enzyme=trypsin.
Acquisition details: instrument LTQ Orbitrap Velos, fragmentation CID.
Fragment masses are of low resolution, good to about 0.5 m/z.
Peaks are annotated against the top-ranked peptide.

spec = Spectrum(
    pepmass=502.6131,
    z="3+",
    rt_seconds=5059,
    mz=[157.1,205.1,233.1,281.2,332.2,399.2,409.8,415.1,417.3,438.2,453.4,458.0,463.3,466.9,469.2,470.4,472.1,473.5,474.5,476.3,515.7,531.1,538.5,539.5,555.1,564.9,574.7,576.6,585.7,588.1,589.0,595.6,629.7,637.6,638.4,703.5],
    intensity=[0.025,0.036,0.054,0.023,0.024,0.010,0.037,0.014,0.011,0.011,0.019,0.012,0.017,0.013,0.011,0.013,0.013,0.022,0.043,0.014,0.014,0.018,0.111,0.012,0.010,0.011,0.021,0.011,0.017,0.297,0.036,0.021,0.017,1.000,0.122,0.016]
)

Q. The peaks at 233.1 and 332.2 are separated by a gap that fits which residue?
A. Delta = 99.1; match: valine (V) (residue mass 99.1).

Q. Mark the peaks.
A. 474.5 y8++ | 538.5 y9++ +Q | 588.1 y10++ +V | 637.6 y11++ +V | 233.1 b2+ +TM | 332.2 b3+ +V | 574.7 b10++ | 157.1 y1-H2O+ | 205.1 a2+

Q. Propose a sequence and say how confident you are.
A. {"TMVVQEFRGVLAR": "99%"}

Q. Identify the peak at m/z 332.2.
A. m/z 332.2 is due to b3+, that is, the first 3 residues (TMV), charge 1+.

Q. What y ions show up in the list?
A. y8, y9, y10 and y11.

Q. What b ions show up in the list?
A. b2, b3 and b10.

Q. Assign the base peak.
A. The ion y11++ gives the peak at m/z 637.6; it corresponds to the last 11 residues (VVQEFRGVLAR), charge 2+.